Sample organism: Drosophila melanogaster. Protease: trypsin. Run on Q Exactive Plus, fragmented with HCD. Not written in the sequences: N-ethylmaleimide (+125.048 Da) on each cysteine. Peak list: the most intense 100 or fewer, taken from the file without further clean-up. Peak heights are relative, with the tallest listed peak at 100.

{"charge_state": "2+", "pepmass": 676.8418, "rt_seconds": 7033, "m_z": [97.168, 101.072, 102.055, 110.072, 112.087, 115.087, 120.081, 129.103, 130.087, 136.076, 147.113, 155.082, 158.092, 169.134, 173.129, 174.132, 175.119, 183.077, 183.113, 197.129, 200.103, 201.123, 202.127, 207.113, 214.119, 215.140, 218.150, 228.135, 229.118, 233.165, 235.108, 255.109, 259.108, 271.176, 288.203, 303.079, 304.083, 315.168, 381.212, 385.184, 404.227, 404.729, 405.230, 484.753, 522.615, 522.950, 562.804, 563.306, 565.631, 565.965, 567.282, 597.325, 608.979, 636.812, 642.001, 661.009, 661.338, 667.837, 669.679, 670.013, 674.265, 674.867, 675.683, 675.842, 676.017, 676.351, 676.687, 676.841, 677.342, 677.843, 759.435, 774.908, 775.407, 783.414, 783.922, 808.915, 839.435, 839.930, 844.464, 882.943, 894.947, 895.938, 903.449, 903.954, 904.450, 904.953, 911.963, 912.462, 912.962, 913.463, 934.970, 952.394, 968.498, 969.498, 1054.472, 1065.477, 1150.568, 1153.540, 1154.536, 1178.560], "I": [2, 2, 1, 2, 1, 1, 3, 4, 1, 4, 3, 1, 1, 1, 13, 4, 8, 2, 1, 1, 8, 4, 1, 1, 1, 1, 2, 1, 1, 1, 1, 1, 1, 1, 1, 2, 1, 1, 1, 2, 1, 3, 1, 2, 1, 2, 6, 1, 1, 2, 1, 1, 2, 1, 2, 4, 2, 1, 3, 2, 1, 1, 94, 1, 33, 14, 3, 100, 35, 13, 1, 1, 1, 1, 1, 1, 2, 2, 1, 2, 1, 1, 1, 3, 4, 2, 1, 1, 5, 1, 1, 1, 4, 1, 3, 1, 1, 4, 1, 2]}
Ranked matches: {"(ac)-ADRPCAGNILR": "95%"}
Chemical formula: C56H93N19O18S; Matched intensity: 38%; Protein match: GH02075p (Tspo, Q9VPR1); Location: 2-12; Protein's organism: Drosophila melanogaster; Order not fixed by the main ion series: A1-D2, P4-N8
Labelled peaks:
m/z 112.087: immonium R-17
m/z 158.092: y1-17
m/z 175.119: y1
m/z 271.176: y2-17
m/z 288.203: y2
m/z 385.184: b3
m/z 484.753: y8(2+)
m/z 562.804: y9(2+)
m/z 563.306: y9(2+) iso1
m/z 667.837: p-18(2+)
m/z 676.841: p(2+)
m/z 677.342: p(2+) iso1
m/z 677.843: p(2+) iso2
m/z 952.394: b8
m/z 968.498: y8
m/z 969.498: y8 iso1
m/z 1065.477: b9
m/z 1150.568: a10
m/z 1178.560: b10